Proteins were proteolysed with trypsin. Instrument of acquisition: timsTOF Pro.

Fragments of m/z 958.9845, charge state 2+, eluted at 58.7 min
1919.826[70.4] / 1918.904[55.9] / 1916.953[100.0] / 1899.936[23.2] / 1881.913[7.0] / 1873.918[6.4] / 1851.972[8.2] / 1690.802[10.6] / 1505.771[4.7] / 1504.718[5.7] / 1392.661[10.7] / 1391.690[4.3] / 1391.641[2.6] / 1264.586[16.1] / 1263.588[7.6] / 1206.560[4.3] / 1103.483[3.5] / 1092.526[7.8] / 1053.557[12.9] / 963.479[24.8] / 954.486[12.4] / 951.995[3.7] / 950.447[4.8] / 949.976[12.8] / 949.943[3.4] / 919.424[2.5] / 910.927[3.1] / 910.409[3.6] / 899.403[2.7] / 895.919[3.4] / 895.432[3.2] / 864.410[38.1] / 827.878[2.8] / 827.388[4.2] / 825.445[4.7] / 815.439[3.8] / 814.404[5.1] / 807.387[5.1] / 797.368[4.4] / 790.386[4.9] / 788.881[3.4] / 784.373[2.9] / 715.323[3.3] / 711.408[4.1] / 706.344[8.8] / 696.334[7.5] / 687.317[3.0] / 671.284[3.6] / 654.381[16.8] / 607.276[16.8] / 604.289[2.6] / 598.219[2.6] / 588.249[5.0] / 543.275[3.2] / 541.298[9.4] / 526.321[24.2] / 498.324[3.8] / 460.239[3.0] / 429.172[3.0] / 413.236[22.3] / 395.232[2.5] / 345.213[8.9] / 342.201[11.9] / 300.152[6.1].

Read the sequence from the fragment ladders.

Precursor m/z 958.9845, charge 2+, neutral mass 1915.954 Da.

y ladder, starting at 19.018 for water plus a proton, read from the C-terminus:
y 345.213: +326.195 = an open gap
y 460.239: +115.026 = D
y 607.276: +147.037 = M(+15.99)
y 706.344: +99.068 = V
y 807.387: +101.043 = T
y 864.410: +57.023 = G
y 963.479: +99.069 = V
y 1092.526: +129.047 = E
y 1206.560: +114.034 = N
y 1263.588: +57.028 = G
y 1391.641: +128.053 = Q
y 1504.718: +113.077 = L/I
y 1690.802: +186.084 = perhaps W, or A + D, or E + G, or S + V (order unknown)
Delta (MH+ - last y): 226.16 = tentatively L/I + L/I

With a proton (1.007) as the starting point, the b ladder from the N-terminus reads:
b 342.201: +341.194 = an open gap
b 413.236: +71.035 = A
b 526.321: +113.085 = L/I
b 654.381: +128.060 = Q
b 711.408: +57.027 = G
b 825.445: +114.037 = N
b 954.486: +129.041 = E
b 1053.557: +99.071 = V

b 342.201 plus y 1690.802 differs from the neutral mass plus two protons by 115.03 = D

Sequence with mass gaps: [226.16 Da]DALQGNEVGTVM(ox)D[326.195 Da]. L is written for L/I.

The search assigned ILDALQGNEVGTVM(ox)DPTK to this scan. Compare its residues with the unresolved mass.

- IL: calculated 226.168, observed 226.16
- PTK: calculated 326.195, observed 326.195
Peptide mass: 1915.956 Da (calculated).

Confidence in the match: confident
Explained peaks: {"342.201": "b3", "345.213": "y3", "395.232": "b4-H2O", "413.236": "b4", "429.172": "int QGNE", "460.239": "y4", "498.324": "a5", "526.321": "b5", "543.275": "y5-CH4SO", "607.276": "y5", "654.381": "b6", "687.317": "y13-H2O^2", "696.334": "y13^2", "706.344": "y6", "711.408": "b7", "807.387": "y7", "825.445": "b8", "864.410": "y8", "949.976": "precursor-H2O^2", "954.486": "b9", "963.479": "y9", "1053.557": "b10", "1092.526": "y10", "1206.560": "y11", "1263.588": "y12", "1391.641": "y13", "1504.718": "y14", "1690.802": "y16", "1916.953": "precursor"}